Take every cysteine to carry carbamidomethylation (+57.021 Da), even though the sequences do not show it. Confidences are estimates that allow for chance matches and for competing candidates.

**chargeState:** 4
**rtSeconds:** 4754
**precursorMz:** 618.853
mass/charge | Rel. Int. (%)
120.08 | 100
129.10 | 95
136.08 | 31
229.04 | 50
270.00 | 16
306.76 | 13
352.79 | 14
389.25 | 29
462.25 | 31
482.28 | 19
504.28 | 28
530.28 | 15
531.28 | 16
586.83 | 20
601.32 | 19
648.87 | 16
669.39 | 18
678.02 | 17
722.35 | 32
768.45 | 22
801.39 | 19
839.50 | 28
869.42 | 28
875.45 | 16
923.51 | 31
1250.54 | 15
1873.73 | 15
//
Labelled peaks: 923.51 -> y8+ | 462.25 -> y8++ | 839.50 -> b8+ | 768.45 -> b7+ | 586.83 -> y22++++ | 482.28 -> y4+ | 669.39 -> b6+
Proposed peptides:
- KINEAIVAVQAIIADPKTDHRLG (tentative, 60%)
Neutral mass: 2471.383 Da
Apparently also in the isolation window: KCSVIRDSLLQDGEFSMDLRT/4 at m/z 618.31, with 389.25 -> y3+ | 504.28 -> y4+ | 722.35 -> y6+ | 869.42 -> y7+

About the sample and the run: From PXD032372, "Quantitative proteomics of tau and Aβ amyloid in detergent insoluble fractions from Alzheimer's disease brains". Material from Homo sapiens was analysed. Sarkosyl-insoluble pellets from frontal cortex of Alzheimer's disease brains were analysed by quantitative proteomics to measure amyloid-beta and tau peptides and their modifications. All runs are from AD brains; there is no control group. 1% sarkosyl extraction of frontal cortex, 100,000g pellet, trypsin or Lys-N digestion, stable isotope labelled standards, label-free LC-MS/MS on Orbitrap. Sample conditions: material: frontal cortex; clinical group: Alzheimer's disease. The proteins had been digested by Lys-N. Fragmentation by HCD; spectra measured on Orbitrap Eclipse.